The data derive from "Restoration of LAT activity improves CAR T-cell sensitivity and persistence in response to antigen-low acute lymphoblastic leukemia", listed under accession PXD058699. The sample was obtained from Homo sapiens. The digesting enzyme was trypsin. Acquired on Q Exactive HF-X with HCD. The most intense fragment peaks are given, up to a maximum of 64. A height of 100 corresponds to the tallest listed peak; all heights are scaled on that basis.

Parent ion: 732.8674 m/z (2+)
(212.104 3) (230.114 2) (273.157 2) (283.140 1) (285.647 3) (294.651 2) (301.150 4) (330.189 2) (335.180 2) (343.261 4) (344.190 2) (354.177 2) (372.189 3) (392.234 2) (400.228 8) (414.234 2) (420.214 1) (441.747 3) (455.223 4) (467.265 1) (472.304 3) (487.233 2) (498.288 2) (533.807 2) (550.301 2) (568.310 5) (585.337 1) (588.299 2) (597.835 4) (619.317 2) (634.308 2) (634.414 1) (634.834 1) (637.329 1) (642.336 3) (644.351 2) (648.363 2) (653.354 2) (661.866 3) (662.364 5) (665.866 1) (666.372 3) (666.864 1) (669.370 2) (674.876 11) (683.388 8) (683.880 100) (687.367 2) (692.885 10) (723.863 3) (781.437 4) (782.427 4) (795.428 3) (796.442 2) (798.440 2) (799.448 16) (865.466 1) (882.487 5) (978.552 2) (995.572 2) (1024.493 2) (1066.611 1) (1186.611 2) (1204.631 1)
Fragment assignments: 343.26 = y2 +R[Label:13C(6)]R[Label:13C(6)], 472.30 = y3 +E, 799.45 = y6 +PTE, 400.23 = y6^2, 230.11 = b3 +ATG, 301.15 = b4 +A, 372.19 = b5 +A, 781.44 = y6-H2O, 782.43 = y6-NH3, 882.49 = y7-H3PO4, 441.75 = y7-H3PO4^2, 995.57 = y8-H3PO4, 498.29 = y8-H3PO4^2, 1066.61 = y9-H3PO4, 533.81 = y9-H3PO4^2, 597.84 = y11-H3PO4^2, 648.36 = y12-H3PO4^2, 212.10 = b3-H2O, 283.14 = b4-H2O, 354.18 = b5-H2O, 467.27 = b6-H2O, 568.31 = b7-H3PO4, 1024.49 = b11-H3PO4, 1186.61 = b12-H3PO4, 273.16 = a4, 683.88 = prec-H3PO4^2, 723.86 = prec-H2O^2, 619.32 = internal PTEER[Label:13C(6)]
Suggested sequence: ATGAALT[Phospho]PTEER[Label:13C(6)]R[Label:13C(6)] (prob. 99%)
Elemental formula: C44[13C]12H98N19O24P
Theoretical neutral mass: 1463.7172 Da
Precursor error: +2.1 ppm
Protein: Unconventional myosin-IXb (MYO9B, Q13459)
Order taken from the database: A1-G3, L6-T7, P8-E10